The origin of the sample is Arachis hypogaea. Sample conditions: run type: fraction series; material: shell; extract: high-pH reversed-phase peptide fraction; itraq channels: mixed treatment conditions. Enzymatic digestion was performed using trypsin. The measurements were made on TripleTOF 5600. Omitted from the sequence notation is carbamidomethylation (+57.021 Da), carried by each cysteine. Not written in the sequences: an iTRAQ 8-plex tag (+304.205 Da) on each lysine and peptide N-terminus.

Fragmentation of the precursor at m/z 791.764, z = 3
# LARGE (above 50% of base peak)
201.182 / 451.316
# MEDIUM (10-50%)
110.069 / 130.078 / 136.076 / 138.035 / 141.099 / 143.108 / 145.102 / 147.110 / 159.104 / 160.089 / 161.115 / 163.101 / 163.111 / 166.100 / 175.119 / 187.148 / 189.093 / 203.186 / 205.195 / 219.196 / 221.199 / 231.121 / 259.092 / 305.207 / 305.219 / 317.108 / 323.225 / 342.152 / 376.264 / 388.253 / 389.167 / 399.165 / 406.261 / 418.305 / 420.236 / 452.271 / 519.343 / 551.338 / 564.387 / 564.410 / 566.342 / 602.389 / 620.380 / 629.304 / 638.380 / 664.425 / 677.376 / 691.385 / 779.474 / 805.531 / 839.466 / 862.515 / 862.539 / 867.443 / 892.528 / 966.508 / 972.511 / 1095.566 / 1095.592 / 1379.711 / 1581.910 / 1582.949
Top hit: FVSDNVEDQTEQILK
Estimated confidence: 0.99
PTMs: only the fixed ones; Monoisotopic mass: 2372.2685 Da; Explained intensity: 18%; Bonds covered: 7 of 14; Measured neutral mass: 2372.270 Da; Order not shown by the fragments: F1-S3, D4-N5, D8-E11, Q12-I13
Peak labels:
* 451.316 = y1+
* 564.410 = y2+
* 620.380 = b3-H2O+
* 638.380 = b3+
* 805.531 = y4+
* 867.443 = b5+
* 966.508 = b6+
* 1095.566 = b7+